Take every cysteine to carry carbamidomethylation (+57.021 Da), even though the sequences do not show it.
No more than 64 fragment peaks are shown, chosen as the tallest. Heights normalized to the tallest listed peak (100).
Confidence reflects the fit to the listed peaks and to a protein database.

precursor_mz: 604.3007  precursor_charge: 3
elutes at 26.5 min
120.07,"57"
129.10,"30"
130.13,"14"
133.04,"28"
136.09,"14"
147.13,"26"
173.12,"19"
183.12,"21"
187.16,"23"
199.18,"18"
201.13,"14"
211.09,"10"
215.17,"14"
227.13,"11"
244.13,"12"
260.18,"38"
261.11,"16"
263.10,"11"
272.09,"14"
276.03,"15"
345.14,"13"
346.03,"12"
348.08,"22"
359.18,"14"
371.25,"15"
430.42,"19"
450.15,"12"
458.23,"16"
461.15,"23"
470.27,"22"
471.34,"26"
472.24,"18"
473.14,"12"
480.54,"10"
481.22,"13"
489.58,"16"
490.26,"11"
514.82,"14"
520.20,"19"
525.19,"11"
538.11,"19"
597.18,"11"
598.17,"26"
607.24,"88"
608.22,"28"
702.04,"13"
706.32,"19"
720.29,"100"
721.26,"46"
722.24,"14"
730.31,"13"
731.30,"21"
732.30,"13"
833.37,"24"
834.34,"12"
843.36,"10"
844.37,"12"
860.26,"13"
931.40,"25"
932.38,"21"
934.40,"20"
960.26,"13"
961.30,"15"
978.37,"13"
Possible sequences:
  QKNEDFDTLLSMEIK: 99%
Modified residues: none
Calculated mass: 1809.8819 Da
Error: -0.9 ppm
Intensity explained: 42%
Backbone bonds with an ion: 8 of 14
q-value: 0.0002
From protein: RE62284p (Ced-12, Q8MS15)
Protein positions: 679-693
Taxon: Drosophila melanogaster
Precursor neutral mass: 1809.880 Da
Fragment assignments:
120.07  imm. F
129.10  b2++ or y1-H2O
147.13  y1
260.18  y2
371.25  b3 or y3-H2O
489.58  b8++
520.20  y4
525.19  y9++
597.18  b5-H2O
607.24  y5
608.22  y5 iso1
720.29  y6
721.26  y6 iso1
833.37  y7
834.34  y7 iso1
934.40  y8
978.37  b8

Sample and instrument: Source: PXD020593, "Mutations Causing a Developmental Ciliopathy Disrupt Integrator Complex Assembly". The study's record names Drosophila melanogaster and Homo sapiens. Proteolytic enzyme: trypsin. Instrument = Orbitrap Fusion. MS2 resolution: low (0.5 m/z tolerance).